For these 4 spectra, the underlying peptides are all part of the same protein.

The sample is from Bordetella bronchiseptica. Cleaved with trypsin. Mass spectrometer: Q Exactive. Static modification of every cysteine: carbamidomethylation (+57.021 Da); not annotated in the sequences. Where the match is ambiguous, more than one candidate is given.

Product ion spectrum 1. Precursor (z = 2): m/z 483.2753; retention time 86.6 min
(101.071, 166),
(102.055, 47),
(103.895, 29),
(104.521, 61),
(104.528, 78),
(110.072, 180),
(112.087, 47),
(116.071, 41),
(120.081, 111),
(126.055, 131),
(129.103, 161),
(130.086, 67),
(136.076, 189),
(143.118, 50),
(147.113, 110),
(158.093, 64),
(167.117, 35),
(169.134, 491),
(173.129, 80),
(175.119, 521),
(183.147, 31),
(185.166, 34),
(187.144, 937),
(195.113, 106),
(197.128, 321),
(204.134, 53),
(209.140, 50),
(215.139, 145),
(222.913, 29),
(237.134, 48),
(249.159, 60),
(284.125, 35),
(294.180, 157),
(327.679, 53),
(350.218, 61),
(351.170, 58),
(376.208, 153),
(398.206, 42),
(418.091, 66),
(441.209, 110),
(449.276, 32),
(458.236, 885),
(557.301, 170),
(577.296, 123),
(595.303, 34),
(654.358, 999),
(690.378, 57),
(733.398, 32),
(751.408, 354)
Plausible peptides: {"TLPPVPADR": 0.99}
Peaks accounted for: 654.358 [y6], 187.144 [a2], 458.236 [y4], 175.119 [y1], 751.408 [y7], 197.128 [b2-H2O], 557.301 [y5], 294.180 [b3-H2O], 376.208 [y7²⁺], 215.139 [b2], 577.296 [int(PPVPAD)], 441.209 [y4-NH3], 195.113 [int(PP)], 158.093 [y1-NH3], 327.679 [y6²⁺], 112.087 [imm(R-NH3)], 167.117 [int(PP-CO)], 284.125 [int(PAD)], 733.398 [y7-H2O]

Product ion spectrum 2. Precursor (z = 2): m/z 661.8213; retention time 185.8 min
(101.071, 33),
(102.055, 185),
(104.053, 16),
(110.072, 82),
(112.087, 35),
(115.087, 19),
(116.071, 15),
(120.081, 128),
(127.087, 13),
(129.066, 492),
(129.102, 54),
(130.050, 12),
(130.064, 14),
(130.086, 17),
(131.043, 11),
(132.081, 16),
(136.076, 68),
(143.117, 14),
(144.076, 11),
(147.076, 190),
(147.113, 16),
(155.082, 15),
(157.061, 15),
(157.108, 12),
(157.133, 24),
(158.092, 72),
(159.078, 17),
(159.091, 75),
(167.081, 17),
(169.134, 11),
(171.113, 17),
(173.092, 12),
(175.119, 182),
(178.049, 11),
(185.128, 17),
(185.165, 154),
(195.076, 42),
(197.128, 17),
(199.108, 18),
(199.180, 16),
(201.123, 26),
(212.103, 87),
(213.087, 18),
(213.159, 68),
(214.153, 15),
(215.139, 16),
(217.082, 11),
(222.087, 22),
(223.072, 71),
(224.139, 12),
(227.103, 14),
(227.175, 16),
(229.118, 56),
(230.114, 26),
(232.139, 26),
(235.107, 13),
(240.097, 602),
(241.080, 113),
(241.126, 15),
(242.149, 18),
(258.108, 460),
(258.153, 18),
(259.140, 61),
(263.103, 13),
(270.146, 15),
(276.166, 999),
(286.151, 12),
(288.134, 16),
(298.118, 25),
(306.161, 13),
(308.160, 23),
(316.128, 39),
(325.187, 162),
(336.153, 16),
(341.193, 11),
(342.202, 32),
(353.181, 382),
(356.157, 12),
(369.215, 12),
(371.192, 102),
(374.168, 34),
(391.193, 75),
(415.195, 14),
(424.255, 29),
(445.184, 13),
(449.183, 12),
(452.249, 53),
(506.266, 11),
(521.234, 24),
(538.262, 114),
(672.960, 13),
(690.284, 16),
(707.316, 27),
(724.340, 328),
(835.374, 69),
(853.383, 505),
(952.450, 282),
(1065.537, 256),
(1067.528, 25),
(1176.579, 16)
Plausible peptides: {"EQLVEWFDTR": 0.99}
Peaks accounted for: 276.166 [y2], 240.097 [b2-H2O], 853.383 [y6], 258.108 [b2], 353.181 [b3-H2O], 724.340 [y5], 952.450 [y7], 1065.537 [y8], 102.055 [a1], 175.119 [y1], 185.165 [int(LV-CO)], 120.081 [imm(F)], 538.262 [y4], 241.080 [b2-NH3], 371.192 [b3], 391.193 [y3], 159.091 [imm(W)], 158.092 [y1-NH3], 835.374 [y6-H2O], 213.159 [int(LV)], 259.140 [y2-NH3], 229.118 [int(VE)], 452.249 [b4-H2O], 316.128 [int(EW)], 112.087 [imm(R-NH3)], 374.168 [y3-NH3], 101.071 [imm(Q)], 342.202 [int(LVE)], 707.316 [y5-NH3], 201.123 [int(VE-CO)], 230.114 [a2], 298.118 [int(EW-H2O)], 521.234 [y4-NH3], 258.153 [y2-H2O], 242.149 [int(QL)], 288.134 [int(EW-CO)], 214.153 [int(QL-CO)], 415.195 [int(VEW)], 263.103 [int(FD)], 235.107 [int(FD-CO)], 449.183 [int(WFD)], 157.108 [y1-H2O], 217.082 [int(DT)]

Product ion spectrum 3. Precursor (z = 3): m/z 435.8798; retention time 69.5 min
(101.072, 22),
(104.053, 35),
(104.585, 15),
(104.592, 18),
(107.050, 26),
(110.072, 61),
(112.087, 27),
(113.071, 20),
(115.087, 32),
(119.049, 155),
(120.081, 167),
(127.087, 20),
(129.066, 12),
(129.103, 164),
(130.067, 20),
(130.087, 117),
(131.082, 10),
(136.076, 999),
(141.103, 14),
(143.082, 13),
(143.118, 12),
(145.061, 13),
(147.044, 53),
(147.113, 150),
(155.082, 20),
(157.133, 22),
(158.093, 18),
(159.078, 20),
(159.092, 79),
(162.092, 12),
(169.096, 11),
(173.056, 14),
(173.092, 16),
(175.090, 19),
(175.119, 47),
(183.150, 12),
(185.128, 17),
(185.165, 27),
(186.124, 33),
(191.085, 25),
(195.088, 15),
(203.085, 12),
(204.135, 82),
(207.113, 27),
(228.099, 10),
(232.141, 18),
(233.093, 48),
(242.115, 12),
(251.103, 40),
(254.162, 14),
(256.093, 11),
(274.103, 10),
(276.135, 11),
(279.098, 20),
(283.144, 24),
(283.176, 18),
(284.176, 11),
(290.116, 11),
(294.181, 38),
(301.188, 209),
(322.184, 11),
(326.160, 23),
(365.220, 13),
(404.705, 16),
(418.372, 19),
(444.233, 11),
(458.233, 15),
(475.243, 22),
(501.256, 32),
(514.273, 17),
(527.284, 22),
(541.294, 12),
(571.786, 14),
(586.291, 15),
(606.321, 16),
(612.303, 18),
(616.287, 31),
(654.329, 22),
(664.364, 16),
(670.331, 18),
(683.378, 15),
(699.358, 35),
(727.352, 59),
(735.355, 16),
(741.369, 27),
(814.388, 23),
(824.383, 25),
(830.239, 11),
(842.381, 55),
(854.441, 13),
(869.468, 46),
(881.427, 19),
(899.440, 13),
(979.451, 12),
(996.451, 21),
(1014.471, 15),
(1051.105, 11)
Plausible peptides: {"YDGTWRPEPGK": 0.99}
Peaks accounted for: 136.076 [imm(Y)], 301.188 [y3], 129.103 [y1-H2O], 147.113 [y1], 130.087 [y1-NH3], 204.135 [y2], 159.092 [imm(W)], 869.468 [y7], 251.103 [a2], 186.124 [y2-H2O], 501.256 [int(GTWR)], 112.087 [imm(R-NH3)], 527.284 [y5], 279.098 [b2], 159.078 [int(GT)], 155.082 [int(PG)], 127.087 [int(PG-CO)], 283.176 [y3-H2O], 514.273 [y9²⁺], 683.378 [y6], 571.786 [y10²⁺], 254.162 [int(RP)], 173.056 [int(DG)], 145.061 [int(DG-CO)], 256.093 [int(DGT-H2O)], 444.233 [int(TWR)], 131.082 [int(GT-CO)], 274.103 [int(DGT)]

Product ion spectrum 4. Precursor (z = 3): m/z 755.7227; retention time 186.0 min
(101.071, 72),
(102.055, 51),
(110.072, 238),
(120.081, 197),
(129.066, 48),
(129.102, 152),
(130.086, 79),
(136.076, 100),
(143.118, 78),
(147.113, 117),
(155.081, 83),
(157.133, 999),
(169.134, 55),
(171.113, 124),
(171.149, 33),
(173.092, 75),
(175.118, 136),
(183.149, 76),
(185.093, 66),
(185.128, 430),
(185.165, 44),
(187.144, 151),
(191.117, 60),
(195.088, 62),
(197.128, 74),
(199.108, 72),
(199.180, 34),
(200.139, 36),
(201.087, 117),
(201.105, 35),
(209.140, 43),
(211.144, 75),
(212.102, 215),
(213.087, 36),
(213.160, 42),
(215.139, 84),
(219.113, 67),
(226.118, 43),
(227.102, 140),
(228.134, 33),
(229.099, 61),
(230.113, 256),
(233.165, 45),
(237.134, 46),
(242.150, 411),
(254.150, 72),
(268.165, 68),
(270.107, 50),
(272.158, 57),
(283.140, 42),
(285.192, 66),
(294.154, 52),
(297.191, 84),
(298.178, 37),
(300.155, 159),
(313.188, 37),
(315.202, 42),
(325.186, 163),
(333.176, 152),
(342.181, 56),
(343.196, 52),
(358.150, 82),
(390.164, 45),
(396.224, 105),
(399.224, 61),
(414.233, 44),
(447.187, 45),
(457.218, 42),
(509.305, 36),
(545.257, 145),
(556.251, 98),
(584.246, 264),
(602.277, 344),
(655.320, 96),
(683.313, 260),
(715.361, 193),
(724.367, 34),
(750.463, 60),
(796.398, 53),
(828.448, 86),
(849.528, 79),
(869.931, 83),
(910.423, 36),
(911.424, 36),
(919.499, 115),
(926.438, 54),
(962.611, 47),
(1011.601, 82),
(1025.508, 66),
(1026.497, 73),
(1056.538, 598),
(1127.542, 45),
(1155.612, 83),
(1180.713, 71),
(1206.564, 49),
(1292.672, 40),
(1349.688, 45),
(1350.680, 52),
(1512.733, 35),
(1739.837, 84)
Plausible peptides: {"ALGATLPEYGHVPMILGPDGEK": 0.99}
Peaks accounted for: 157.133 [a2], 1056.538 [y10], 185.128 [b2], 242.150 [b3], 602.277 [y6], 584.246 [int(PEYGH)], 683.313 [int(PEYGHV)], 230.113 [int(GAT)], 110.072 [imm(H)], 212.102 [int(GAT-H2O)], 715.361 [y7], 333.176 [y3], 129.102 [y1-H2O], 187.144 [int(TL-CO)], 545.257 [y5], 227.102 [int(PE)], 171.113 [int(LG)], 147.113 [y1], 396.224 [b5-H2O], 136.076 [imm(Y)], 828.448 [y8], 215.139 [int(TL)], 155.081 [int(GP)], 1155.612 [y11], 869.931 [y16²⁺], 358.150 [int(YGH)], 130.086 [y1-NH3], 143.118 [int(LG-CO)], 183.149 [int(LP-CO)], 173.092 [int(AT)], 211.144 [int(LP)], 197.128 [int(VP)], 101.071 [int(GA-CO)], 199.108 [int(PE-CO)], 268.165 [int(LGP)], 285.192 [a4], 185.093 [int(PD-CO)], 195.088 [int(GH)], 229.099 [int(PM)], 169.134 [int(VP-CO)], 1350.680 [y13+i], 343.196 [int(LGAT)], 294.154 [int(GHV)], 102.055 [imm(E)], 270.107 [int(GPD)], 129.066 [int(GA)], 237.134 [int(HV)], 447.187 [int(PEYG)], 390.164 [int(PEY)], 1349.688 [y13], 414.233 [b5], 209.140 [int(HV-CO)], 457.218 [int(YGHV)], 1292.672 [y12], 313.188 [b4], 509.305 [b6-H2O], 213.087 [int(PD)], 201.105 [int(PM-CO)]
Probable co-eluting peptide: GVRPGLAVVLVGDDPASQVYVR [z=3] - 175.118 [y1], 750.463 [b8], 849.528 [b9], 919.499 [y8], 962.611 [b10]

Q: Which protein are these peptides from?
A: Glutamate--tRNA ligase (gltX, Q7WFA9).

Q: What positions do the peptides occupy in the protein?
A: YDGTWRPEPGK (140-150), TLPPVPADR (151-159), ALGATLPEYGHVPMILGPDGEK (239-260), EQLVEWFDTR (303-312).

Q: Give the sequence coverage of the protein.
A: 11% of the sequence (52 out of 481 residues).